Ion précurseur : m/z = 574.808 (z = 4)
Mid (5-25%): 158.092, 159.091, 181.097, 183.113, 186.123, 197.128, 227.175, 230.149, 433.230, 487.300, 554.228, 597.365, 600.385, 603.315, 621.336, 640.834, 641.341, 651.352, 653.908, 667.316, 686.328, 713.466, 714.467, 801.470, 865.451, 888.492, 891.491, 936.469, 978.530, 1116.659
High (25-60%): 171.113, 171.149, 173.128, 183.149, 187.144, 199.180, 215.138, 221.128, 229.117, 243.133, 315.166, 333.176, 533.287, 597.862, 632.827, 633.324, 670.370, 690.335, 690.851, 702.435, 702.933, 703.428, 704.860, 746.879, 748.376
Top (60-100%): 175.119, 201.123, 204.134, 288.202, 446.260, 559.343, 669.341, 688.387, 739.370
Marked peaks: 204.13 -> y2, 333.18 -> y3, 446.26 -> y4, 559.34 -> y5, 688.39 -> y6, 801.47 -> y7, 865.45 -> b9, 433.23 -> b9^2, 978.53 -> b10, 533.29 -> b11^2, 640.83 -> b14^2, 669.34 -> b15^2, 704.86 -> b16^2, 748.38 -> b17^2, 186.12 -> y2-18, 315.17 -> y3-18, 670.37 -> y6-18, 603.32 -> b13-18^2, 739.37 -> b17-18^2, 641.34 -> b14^2 M+1
Peptide: AGLGDKVSHISTGGGASLELLEGK (confidence 99%)
Modifications: none
Molecular formula: C98H166N28O35
Intensity explained: 39%
Neutral mass: 2295.203 Da
Residues whose order the peaks leave open: A1-H9, T12-G14, G23-K24

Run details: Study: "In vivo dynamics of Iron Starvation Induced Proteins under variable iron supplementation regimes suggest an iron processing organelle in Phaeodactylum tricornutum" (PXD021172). The biological source of the sample is Phaeodactylum tricornutum. Conditions of this sample: material: cells. Proteolytic enzyme: trypsin. The experiment used Q Exactive Plus as its mass spectrometer.